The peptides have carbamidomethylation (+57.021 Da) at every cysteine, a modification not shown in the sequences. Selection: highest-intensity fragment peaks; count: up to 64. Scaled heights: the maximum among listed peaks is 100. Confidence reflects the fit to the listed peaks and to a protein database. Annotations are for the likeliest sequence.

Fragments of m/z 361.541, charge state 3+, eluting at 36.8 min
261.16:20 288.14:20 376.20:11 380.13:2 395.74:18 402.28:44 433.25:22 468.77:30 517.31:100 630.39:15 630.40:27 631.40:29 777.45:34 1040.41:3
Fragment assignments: [(402.28, "y3 +KVR"), (517.31, "y4 +D"), (630.39, "y5 +I"), (777.45, "y6 +F"), (288.14, "b3-H2O"), (261.16, "internal FI")]
Hits:
* FASFIDKVR [0.90]
Mods: none
Elemental formula: C51H79N13O13
Bond coverage: 4 of 8
Observed mass: 1081.601 Da
Residues whose order the peaks leave open: F1-S3, K7-R9

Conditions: Proteins were digested with trypsin. Data were collected on Q Exactive.